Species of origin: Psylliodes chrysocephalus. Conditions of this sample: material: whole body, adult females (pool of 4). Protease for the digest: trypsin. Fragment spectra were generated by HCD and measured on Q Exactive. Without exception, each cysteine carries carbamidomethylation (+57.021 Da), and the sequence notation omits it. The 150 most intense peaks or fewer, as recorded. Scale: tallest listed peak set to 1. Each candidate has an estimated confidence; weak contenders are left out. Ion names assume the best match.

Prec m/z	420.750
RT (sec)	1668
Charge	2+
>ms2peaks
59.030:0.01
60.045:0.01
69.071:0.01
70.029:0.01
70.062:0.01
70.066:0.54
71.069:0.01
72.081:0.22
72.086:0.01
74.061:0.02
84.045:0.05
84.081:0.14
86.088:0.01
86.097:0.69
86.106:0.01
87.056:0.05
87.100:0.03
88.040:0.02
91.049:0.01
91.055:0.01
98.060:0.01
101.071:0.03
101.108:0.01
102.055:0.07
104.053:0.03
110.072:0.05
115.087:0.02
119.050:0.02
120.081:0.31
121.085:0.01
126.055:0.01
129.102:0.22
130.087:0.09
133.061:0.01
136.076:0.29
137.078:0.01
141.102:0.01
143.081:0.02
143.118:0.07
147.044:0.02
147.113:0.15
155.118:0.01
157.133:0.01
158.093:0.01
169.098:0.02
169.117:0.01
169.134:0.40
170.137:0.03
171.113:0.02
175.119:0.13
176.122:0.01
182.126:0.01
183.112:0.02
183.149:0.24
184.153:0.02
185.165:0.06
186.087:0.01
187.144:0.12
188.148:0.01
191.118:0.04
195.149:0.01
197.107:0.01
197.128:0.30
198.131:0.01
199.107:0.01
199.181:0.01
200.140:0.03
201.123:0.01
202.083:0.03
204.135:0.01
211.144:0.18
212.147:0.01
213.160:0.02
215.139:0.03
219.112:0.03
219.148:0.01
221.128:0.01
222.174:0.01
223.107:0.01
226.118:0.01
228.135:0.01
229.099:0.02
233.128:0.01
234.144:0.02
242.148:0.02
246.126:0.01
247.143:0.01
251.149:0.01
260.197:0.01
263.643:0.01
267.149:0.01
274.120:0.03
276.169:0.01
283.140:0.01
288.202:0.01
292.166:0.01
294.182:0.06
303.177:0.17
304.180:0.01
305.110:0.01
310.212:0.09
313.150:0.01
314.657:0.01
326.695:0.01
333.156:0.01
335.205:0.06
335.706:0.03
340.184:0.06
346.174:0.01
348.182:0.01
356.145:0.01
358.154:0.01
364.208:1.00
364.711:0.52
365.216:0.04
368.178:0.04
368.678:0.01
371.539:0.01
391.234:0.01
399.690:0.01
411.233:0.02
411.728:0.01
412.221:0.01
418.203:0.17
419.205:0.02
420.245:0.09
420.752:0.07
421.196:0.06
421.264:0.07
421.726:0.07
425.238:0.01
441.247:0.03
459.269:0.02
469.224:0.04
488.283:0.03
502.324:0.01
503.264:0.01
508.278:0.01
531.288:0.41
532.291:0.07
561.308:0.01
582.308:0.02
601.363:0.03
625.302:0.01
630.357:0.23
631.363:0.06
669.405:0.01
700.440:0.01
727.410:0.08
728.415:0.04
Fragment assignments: y1 (175.119); y3 (303.177); y4 (418.203); y5 (531.288); y6 (630.357); y7 (727.410); y7(2+) (364.208); b2 (211.144); b3 (310.212); y1-NH3 (158.093); a2 (183.149); precursor(2+) (420.752); int. PV-CO (169.134); int. VI-CO (185.165); int. PV (197.128); int. VI (213.160); int. PVID (425.238); imm. P (70.066); imm. V (72.081); imm. L/I (86.097); imm. D (88.040); imm. P 13C (71.069); imm. L/I 13C (87.100); int. PV-CO 13C (170.137); y1 13C (176.122); a2 13C (184.153); int. PV 13C (198.131); b2 13C (212.147); y3 13C (304.180); y7(2+) 13C (364.711); y7(2+) 13C2 (365.216); y4 13C (419.205); y5 13C (532.291); y6 13C (631.363); y7 13C (728.415)
Proposed peptide: LPVIDGAR (confidence 99%)
Explained intensity: 64%
Cleavages seen: 6 of 7
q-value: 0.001
Residues the ladder does not order: G6-A7